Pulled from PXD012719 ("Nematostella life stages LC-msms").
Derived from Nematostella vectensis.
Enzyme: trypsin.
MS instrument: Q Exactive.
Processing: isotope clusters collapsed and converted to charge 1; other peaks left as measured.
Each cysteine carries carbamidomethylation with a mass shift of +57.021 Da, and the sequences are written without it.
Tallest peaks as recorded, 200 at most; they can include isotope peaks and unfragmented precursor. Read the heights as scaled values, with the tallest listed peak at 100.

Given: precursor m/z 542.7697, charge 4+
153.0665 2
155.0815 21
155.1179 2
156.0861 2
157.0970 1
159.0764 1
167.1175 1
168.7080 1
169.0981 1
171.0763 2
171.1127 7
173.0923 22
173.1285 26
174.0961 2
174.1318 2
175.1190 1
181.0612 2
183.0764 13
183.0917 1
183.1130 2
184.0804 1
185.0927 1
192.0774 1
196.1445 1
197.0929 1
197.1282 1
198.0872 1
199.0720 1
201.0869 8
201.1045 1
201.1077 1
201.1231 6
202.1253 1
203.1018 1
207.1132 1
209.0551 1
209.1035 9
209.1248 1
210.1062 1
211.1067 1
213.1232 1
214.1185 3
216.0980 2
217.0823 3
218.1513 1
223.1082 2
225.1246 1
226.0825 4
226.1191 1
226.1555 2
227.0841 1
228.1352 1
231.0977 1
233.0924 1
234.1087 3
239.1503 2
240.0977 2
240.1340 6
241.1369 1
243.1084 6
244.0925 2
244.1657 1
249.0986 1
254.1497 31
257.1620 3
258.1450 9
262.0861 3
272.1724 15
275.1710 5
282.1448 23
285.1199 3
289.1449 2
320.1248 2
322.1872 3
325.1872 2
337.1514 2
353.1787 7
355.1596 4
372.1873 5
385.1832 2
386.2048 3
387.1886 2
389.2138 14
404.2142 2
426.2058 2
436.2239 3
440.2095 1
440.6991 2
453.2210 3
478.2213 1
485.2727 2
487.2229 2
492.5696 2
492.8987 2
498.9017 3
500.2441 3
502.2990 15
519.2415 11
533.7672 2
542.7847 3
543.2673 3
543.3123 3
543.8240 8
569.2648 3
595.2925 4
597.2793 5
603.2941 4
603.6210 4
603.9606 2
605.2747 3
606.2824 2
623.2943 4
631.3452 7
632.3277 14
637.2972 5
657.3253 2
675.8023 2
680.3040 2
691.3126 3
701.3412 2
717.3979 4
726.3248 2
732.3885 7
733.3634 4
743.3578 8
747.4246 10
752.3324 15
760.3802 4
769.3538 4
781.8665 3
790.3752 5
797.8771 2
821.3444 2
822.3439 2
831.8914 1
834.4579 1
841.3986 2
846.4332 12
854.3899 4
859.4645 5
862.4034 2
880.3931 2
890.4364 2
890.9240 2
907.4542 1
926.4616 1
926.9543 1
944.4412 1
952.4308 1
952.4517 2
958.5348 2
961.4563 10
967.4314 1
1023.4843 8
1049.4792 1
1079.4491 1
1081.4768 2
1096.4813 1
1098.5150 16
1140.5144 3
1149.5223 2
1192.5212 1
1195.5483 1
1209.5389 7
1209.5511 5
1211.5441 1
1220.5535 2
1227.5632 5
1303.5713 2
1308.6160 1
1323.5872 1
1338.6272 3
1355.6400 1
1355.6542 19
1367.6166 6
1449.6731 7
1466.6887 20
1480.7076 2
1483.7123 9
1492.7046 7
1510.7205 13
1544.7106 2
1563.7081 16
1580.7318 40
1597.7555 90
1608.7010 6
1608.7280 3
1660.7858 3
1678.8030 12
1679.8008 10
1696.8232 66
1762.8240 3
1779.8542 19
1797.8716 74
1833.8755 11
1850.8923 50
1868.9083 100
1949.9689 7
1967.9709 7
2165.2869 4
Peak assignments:
275.17,y_2 +QK
389.21,y_3 +N
502.30,y_4 +I
631.35,y_5 +E
732.39,y_6 +T
846.43,y_7 +N
961.46,y_8 +D
1098.52,y_9 +H
1227.56,y_10 +E
1355.65,y_11 +K
1483.71,y_12 +Q
1597.76,y_13 +N
1696.82,y_14 +V
1797.87,y_15 +T
1868.91,y_16 +A
1967.97,y_17 +V
201.09,b_2 +EA
1779.85,b_16
890.44,b_16++
257.16,y_2-H2O
258.15,y_2-NH3
372.19,y_3-NH3
485.27,y_4-NH3
1209.55,y_10-H2O
605.27,y_10-H2O++
1338.63,y_11-NH3
1466.69,y_12-NH3
1580.73,y_13-NH3
790.38,y_13-H2O++
1678.80,y_14-H2O
890.92,y_15-NH3++
1850.89,y_16-H2O
1949.97,y_17-H2O
183.08,b_2-H2O
282.14,b_3-H2O
353.18,b_4-H2O
1762.82,b_16-NH3
173.09,a_2
171.11,int. AV
173.13,int. TV-CO
183.11,int. TV-H2O
198.09,int. NT-H2O
201.12,int. TV
203.10,int. TE-CO
214.12,int. VN
216.10,int. NT
228.14,int. IN
231.10,int. TE
243.11,int. NQ
386.20,int. QKE
500.24,int. NQKE
174.10,a_2 iso1
174.13,int. TV-CO iso1
184.08,b_2-H2O iso1
202.13,int. TV iso1
1679.80,y_14-H2O iso1
Top hit: EAVATVNQKEHDNTEINQK
ID confidence: confident
Lower-ranked matches: none close
Formula: C89H146N28O35 | Calculated mass: 2167.0505 Da | Precursor error: -0.4 ppm | Share of listed intensity explained: 63% | Bond coverage: 16 of 18 | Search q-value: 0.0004 | Protein: Tropomyosin (NEMVEDRAFT_v1g109978, A7S9G3) | Neutral mass: 2167.050 Da